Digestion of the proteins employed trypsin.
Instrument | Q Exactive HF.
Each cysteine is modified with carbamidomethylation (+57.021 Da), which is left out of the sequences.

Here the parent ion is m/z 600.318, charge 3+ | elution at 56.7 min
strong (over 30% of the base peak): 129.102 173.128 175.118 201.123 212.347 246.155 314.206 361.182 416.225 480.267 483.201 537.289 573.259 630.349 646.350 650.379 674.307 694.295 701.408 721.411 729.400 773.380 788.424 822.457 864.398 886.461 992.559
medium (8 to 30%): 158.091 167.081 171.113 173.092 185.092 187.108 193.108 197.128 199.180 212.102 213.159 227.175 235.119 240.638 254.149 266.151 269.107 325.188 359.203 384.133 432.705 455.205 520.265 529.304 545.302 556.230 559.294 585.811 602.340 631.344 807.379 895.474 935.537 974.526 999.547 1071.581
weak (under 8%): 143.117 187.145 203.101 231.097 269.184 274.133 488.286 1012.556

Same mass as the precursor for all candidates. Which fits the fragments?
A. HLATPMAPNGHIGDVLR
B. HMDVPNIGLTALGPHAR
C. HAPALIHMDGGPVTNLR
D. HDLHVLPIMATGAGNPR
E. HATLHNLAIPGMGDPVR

Candidate B. b and y ions that find a matching peak: 1 for A, 17 for B, 1 for C, 1 for D and 1 for E.

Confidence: firm
Peak annotations: y1 175.118 | y2 246.155 | y4 480.267 | y4++ 240.638 | y5 537.289 | y6 650.379 | y7 721.411 | y8 822.457 | y9 935.537 | y10 992.559 | b2 269.107 | b3 384.133 | b4 483.201 | b6 694.295 | b7 807.379 | b8 864.398 | b8++ 432.705 | y1-NH3 158.091 | y5-NH3 520.265 | a4 455.205 | int PNI 325.188
Likely co-fragmented peptide: SLILVTPDGER, 2+, precursor 600.34. Ions: b2 201.123 | b3 314.206 | y3 361.182 | y5 573.259 | y6 674.307 | y7 773.380 | y8 886.461 | y9 999.547